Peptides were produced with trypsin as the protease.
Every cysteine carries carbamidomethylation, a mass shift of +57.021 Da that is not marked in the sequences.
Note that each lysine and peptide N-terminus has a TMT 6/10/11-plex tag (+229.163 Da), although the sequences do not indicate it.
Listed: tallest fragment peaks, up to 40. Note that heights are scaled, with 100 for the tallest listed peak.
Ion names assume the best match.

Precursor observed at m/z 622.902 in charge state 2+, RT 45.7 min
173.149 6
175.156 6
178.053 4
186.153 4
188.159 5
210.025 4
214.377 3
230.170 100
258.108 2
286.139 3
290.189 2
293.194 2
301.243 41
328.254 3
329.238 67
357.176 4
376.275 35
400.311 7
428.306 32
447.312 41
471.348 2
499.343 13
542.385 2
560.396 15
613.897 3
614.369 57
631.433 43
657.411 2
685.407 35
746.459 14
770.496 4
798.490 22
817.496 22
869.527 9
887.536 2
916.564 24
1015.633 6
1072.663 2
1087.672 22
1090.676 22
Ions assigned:
ion	m/z
y1 +K	376.275
y2 +A	447.312
y3 +I	560.396
y4 +A	631.433
y5 +D	746.459
y6 +A	817.496
y7 +V	916.564
b1 +V	329.238
b2 +V	428.306
b3 +A	499.343
b4 +D	614.369
b5 +A	685.407
b6 +I	798.490
b7 +A	869.527
y3-H2O	542.385
a1	301.243
a2	400.311
a3	471.348
a5	657.411
a6	770.496
prec-H2O++	613.897
internal-ADA	258.108
internal-VAD	286.139
internal-VADA	357.176
intact tag	230.170
Sequence: VVADAIAK, 99%
Calculated monoisotopic mass: 1243.7906 Da; Explained intensity: 86%; Bond coverage: 7 of 7; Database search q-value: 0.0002